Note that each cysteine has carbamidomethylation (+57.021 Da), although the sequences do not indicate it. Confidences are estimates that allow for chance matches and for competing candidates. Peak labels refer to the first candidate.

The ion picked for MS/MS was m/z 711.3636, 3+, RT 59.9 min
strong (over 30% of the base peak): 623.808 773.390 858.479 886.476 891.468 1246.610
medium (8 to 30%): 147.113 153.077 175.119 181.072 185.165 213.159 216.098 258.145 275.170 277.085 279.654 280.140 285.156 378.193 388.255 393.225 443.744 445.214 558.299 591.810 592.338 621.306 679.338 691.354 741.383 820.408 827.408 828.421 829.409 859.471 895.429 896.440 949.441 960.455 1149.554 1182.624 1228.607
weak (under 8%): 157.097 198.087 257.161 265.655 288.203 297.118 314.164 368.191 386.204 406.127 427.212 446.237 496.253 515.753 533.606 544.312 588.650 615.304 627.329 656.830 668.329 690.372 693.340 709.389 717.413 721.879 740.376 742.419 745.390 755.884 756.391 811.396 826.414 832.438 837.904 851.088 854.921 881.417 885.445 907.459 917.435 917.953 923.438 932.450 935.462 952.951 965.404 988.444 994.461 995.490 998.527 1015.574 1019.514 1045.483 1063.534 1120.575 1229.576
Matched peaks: 175.12 = y1; 198.09 = internal SQ-H2O; 216.10 = internal SQ; 277.09 = internal EM[Oxidation]; 279.65 = b5^2+; 288.20 = y2; 314.16 = b6-H2O^2+; 378.19 = b7-H2O^2+; 406.13 = internal EEM[Oxidation]; 443.74 = b8^2+; 445.21 = b4; 558.30 = b5; 591.81 = y10-CH4SO^2+; 623.81 = y10^2+; 691.35 = y5; 745.39 = a7; 773.39 = b7; 858.48 = a8; 885.45 = y7-CH4SO; 886.48 = b8; 949.44 = y7; 998.53 = y8-CH4SO; 1149.55 = y9; 1228.61 = y10-H2O; 1229.58 = y10-NH3; 1246.61 = y10
Call: RSNSISQIPSLEEM[Oxidation]QQLR (99%)
Molecular formula: C87H150N28O32S
Calculated mass: 2131.0692 Da
Precursor mass error: -0.1 ppm
Precursor neutral mass: 2131.069 Da
Residues the ladder does not order: R1-S4, S6-Q7, S10-L11, M14-Q16

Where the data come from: The sample originates from Homo sapiens. The digestion used trypsin. Fragmentation method: HCD.